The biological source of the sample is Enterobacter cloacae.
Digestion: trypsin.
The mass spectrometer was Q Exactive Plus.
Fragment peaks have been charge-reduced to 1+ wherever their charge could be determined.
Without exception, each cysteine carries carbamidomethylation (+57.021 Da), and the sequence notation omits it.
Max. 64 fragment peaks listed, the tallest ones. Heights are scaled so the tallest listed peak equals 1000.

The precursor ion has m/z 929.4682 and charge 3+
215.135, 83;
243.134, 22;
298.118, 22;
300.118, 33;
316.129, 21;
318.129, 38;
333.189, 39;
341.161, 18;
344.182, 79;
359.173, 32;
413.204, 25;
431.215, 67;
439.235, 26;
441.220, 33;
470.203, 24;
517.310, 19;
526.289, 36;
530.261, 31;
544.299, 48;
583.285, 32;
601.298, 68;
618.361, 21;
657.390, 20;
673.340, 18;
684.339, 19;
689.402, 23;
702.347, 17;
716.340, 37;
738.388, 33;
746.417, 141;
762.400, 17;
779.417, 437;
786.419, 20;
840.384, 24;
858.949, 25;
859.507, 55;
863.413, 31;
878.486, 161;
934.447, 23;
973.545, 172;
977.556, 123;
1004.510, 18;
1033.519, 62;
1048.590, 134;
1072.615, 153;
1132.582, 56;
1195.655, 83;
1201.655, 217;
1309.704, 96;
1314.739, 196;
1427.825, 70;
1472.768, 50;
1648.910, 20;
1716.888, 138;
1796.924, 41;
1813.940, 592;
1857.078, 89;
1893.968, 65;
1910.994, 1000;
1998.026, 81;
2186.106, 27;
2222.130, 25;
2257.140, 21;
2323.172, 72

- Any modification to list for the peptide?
  No, none to report.

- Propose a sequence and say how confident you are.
  1) TLEWATSSPPPFYNFAVVPQIHER	99%

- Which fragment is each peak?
    243.13 internal LE
  298.12 internal EW-H2O
  316.13 internal EW
  341.16 internal WAT-H2O
  344.18 b3
  359.17 internal WAT
  439.24 internal PPPF
  441.22 y3
  530.26 b4
  583.29 b5-H2O
  601.30 b5
  684.34 b6-H2O
  702.35 b6
  716.34 internal PPPFYN
  779.42 y6
  858.95 y14++
  878.49 y7
  977.56 y8
  1048.59 y9
  1195.66 y10
  1309.70 y11
  1472.77 y12
  1716.89 y14
  1796.92 y15-NH3
  1813.94 y15
  1893.97 y16-NH3
  1910.99 y16
  1998.03 y17
  2186.11 y19
  2257.14 y20

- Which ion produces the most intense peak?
  m/z: 1910.994 | Ion: y16 | Description: the last 16 residues (PPPFYNFAVVPQIHER), charge 1+

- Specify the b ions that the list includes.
  b3, b4, b5 and b6.